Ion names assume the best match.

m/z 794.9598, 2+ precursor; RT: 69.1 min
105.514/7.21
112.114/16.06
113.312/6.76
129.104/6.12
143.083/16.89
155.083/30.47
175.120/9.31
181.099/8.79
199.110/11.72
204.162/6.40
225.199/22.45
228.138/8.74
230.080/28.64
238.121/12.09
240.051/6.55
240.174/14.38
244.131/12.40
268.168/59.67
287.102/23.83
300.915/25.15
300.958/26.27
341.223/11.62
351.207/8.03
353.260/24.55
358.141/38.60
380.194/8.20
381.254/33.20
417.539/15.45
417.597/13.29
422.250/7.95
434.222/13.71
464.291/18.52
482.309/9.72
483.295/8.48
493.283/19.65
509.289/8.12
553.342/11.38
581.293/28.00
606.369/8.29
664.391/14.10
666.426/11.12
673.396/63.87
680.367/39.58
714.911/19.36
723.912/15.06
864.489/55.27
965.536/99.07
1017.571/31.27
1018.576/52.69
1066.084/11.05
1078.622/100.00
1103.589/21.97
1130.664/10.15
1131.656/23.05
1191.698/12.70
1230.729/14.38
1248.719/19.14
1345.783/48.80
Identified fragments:
| m/z | ion |
|---|---|
| 175.120 | y(1) +R |
| 434.222 | y(4) +GMA |
| 581.293 | y(5) +F |
| 680.367 | y(6) +V |
| 864.489 | y(8) +AI |
| 965.536 | y(9) +T |
| 1078.622 | y(10) +L |
| 1191.698 | y(11) +I |
| 1248.719 | y(12) +G |
| 1345.783 | y(13) +P |
| 673.396 | y(13)²⁺ |
| 723.912 | y(14)²⁺ +T |
| 143.083 | b(2) +AA |
| 244.131 | b(3) +T |
| 1230.729 | y(12)-H2O |
| 664.391 | y(13)-H2O²⁺ |
| 714.911 | y(14)-H2O²⁺ |
| 380.194 | b(5)-H2O |
| 493.283 | b(6)-H2O |
| 606.369 | b(7)-H2O |
| 155.083 | int PG |
| 181.099 | int TP-H2O |
| 199.110 | int TP |
| 268.168 | int PGI |
| 381.254 | int PGIL |
| 553.342 | int PGILTA |
ID: AATPGILTAIVFGMAR (confidence 0.99)
PTMs: none | Error: +15.3 ppm | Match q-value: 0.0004 | Order not shown by the fragments: A9-I10, G13-A15

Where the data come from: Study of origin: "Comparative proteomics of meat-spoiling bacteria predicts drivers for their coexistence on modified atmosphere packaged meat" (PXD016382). Conditions of this sample: material: bacterial cells; medium: meat simulation medium; time: exponential growth phase. Proteins were digested with trypsin. Instrument: Q Exactive HF-X, HCD.